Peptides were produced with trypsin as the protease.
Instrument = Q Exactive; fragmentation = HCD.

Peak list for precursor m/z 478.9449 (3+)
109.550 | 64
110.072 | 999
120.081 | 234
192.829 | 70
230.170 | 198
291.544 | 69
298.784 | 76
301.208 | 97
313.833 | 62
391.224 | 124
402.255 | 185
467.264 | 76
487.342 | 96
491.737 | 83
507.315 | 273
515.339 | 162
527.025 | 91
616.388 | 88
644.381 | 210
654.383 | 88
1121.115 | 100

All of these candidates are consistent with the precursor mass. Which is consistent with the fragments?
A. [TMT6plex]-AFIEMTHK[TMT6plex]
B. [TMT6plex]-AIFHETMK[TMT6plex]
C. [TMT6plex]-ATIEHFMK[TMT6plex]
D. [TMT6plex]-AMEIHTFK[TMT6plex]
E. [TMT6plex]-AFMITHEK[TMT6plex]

Chosen: C ([TMT6plex]-ATIEHFMK[TMT6plex]).

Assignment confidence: 99%
Fragment annotation: imm H 110.072 | imm F 120.081 | whole tag 230.170 | b1 301.208 | b5^2 391.224 | b2 402.255 | a3 487.342 | y2 507.315 | b3 515.339 | a4 616.388 | b4 644.381 | y3 654.383